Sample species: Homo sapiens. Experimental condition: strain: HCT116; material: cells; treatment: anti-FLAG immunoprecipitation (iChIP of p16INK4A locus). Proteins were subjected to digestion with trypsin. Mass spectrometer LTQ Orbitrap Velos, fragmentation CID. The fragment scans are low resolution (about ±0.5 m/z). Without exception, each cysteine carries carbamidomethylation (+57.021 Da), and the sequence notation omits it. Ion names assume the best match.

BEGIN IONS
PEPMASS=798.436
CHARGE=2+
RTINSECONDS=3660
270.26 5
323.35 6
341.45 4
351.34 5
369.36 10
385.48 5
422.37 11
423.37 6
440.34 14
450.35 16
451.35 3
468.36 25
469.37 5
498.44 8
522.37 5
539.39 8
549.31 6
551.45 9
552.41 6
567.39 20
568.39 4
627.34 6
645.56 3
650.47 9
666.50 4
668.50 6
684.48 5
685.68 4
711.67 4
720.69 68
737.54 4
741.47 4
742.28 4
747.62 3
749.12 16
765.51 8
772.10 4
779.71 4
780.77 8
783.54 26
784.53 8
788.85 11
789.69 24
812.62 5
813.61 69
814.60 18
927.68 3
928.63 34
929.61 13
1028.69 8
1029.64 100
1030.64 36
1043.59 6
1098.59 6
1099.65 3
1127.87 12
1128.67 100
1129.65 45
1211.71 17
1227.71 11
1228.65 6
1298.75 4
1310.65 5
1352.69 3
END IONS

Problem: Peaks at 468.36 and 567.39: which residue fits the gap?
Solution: The gap is 99.03, which matches valine (V), residue mass 99.07.

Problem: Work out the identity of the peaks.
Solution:
* 351.34 = b4-H2O
* 369.36 = b4
* 440.34 = a5
* 450.35 = b5-H2O
* 468.36 = b5
* 469.37 = b5 M+1
* 498.44 = y4
* 539.39 = a6
* 549.31 = b6-H2O
* 567.39 = b6
* 568.39 = b6 M+1
* 645.56 = y5
* 650.47 = b7-H2O
* 668.50 = b7
* 720.69 = y13^2
* 749.12 = y14^2
* 765.51 = b8-H2O
* 783.54 = b8
* 784.53 = b8 M+1
* 789.69 = precursor-H2O^2
* 813.61 = y7
* 814.60 = y7 M+1
* 928.63 = y8
* 929.61 = y8 M+1
* 1029.64 = y9
* 1030.64 = y9 M+1
* 1098.59 = b11
* 1099.65 = b11 M+1
* 1128.67 = y10
* 1129.65 = y10 M+1
* 1211.71 = b12
* 1227.71 = y11
* 1228.65 = y11 M+1
* 1310.65 = b13

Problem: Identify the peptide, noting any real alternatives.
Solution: VGPDVVTDPAFLVTR(+10) - 0.99